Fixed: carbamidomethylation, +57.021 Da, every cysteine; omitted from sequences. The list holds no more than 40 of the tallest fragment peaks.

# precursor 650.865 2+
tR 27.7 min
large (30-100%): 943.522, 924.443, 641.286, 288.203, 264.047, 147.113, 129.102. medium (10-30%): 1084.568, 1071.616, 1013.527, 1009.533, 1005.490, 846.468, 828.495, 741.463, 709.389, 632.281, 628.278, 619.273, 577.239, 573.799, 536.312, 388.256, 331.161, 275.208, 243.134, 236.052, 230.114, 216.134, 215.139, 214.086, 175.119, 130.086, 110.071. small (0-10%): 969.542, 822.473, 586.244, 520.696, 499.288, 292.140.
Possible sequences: {"TQKDSPLKDLR": "99%"}
PTMs: none
Elemental formula: C55H97N17O19
Monoisotopic mass: 1299.7147 Da
Matched intensity: 31%
Bond coverage: 6 of 10
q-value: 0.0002
Protein: Hydrogenase-4 component G, large subunit (hyfG, A0AA86ANG5)
Precursor neutral mass: 1299.715 Da
Annotated peaks:
y1 175.12
b2 230.11
y2 288.20
y9 2+ 536.31
y6 741.46
y7 828.50
y8 943.52
b9 1013.53
y9 1071.62
Probably mixed in: SKDFIAAYEKK (2+), giving y1 147.11, b2 216.13, y2 275.21, b3 331.16, y6 709.39, y7 822.47, y8 969.54, y9 1084.57

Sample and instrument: Organisms in this study: Sulfurospirillum multivorans and Sulfurospirillum cavolei NBRC 109482. Conditions of this sample: material: cells; extract: crude extract, short SDS gel cleanup. Proteins were digested with trypsin. These are HCD spectra acquired on Orbitrap Fusion.